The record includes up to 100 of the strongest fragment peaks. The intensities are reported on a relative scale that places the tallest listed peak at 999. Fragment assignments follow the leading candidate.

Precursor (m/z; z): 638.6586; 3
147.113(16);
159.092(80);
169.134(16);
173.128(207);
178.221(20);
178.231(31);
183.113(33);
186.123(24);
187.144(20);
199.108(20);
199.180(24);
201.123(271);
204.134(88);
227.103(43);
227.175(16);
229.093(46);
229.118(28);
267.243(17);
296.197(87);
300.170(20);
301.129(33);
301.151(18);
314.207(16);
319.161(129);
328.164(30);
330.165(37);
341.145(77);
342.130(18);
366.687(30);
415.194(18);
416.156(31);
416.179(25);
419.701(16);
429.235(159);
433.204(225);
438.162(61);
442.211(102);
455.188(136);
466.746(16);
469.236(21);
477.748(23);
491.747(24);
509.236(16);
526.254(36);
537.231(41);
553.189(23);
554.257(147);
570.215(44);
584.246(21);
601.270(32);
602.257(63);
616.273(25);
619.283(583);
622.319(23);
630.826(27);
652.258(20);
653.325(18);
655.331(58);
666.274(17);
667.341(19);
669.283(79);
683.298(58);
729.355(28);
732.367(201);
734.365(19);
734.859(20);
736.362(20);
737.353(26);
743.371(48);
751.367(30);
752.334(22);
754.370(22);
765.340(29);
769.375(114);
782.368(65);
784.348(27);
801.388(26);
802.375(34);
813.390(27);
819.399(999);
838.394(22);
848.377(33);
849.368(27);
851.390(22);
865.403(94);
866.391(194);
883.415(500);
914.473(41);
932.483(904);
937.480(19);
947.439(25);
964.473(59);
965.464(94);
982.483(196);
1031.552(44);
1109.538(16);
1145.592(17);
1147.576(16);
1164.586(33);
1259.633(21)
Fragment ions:
* 819.40 = y7
* 932.48 = y8
* 619.28 = y5
* 883.42 = b8
* 201.12 = b2
* 433.20 = y4
* 173.13 = a2
* 732.37 = y6
* 982.48 = b9
* 866.39 = b8-NH3
* 429.24 = b4
* 554.26 = PENNV internal
* 455.19 = PENN internal
* 319.16 = y3
* 769.38 = b7
* 965.46 = b9-NH3
* 865.40 = b8-H2O
* 204.13 = y2
* 296.20 = b3-H2O
* 159.09 = W immonium
* 341.15 = PEN internal
* 602.26 = y5-NH3
* 964.47 = b9-H2O
* 655.33 = b6
* 743.37 = y13^2+
* 229.09 = NN internal
* 1031.55 = y9
* 227.10 = PE internal
* 914.47 = y8-H2O
* 330.17 = TID internal
* 802.38 = y7-NH3
* 301.13 = WN internal
* 183.11 = b2-H2O
* 1164.59 = b11-H2O
* 416.16 = WNN(deam) internal
* 328.16 = NNV internal
* 366.69 = y6^2+
* 751.37 = b7-H2O
* 229.12 = ID internal
* 801.39 = y7-H2O
* 416.18 = y4-NH3
* 186.12 = y2-H2O
* 1259.63 = y11
* 199.11 = PE-CO internal
* 734.86 = y13-NH3^2+
* 300.17 = IW internal
* 667.34 = PENNVI internal
* 734.37 = y13-H2O^2+
* 342.13 = DPE internal
* 415.19 = y4-H2O
* 301.15 = y3-H2O
* 1145.59 = y10
* 466.75 = y8^2+
* 314.21 = b3
* 147.11 = y1
Assignment: VTIDPENNVISIWNN(deam)GK (confidence 0.98)
Mods: deamidation on N15
Elemental formula: C84H132N22O29
Mass error: +0.5 ppm
Explained intensity: 83%
Bond coverage: 14 of 16
Organism: Mus musculus

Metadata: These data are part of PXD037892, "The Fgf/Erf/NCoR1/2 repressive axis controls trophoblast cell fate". Biological source: Mus musculus. Sample details: strain: TSGFP trophoblast stem cell line; material: trophoblast stem cells; genotype: Tbl1x-3xFlag overexpression; treatment: PD0325901; dose: 3 µM; extract: anti-FLAG co-immunoprecipitation of nuclear extract, on-bead digest; method: Orbitrap Fusion Lumos. enzyme=trypsin. Fragmentation was carried out by HCD.